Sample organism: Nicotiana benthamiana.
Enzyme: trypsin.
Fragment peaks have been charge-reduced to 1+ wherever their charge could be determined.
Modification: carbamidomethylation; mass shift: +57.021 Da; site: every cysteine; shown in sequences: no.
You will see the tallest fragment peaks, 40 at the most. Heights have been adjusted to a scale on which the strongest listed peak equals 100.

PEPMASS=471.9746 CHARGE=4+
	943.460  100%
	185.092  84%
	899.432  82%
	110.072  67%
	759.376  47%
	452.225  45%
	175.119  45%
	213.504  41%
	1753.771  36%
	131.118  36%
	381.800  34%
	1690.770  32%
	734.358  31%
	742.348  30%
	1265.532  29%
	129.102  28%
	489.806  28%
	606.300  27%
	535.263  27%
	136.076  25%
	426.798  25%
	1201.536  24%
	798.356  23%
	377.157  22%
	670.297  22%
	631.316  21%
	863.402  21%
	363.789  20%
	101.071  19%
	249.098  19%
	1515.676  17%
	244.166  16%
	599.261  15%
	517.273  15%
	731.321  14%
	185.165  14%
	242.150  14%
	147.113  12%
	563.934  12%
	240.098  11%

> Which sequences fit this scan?
LQQHISNHEQAM[Oxidation]YNR
Confidence in the match: 99%

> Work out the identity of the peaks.
101.071 = imm. Q, 110.072 = imm. H, 136.076 = imm. Y, 175.119 = y1, 242.150 = b2, 452.225 = y3, 535.263 = b9-18(2+), 599.261 = y4, 606.300 = y5-64, 670.297 = y5, 734.358 = y6-64, 798.356 = y6, 863.402 = y7-64, 1201.536 = y10-64, 1265.532 = y10, 1515.676 = y12, 1753.771 = y14-18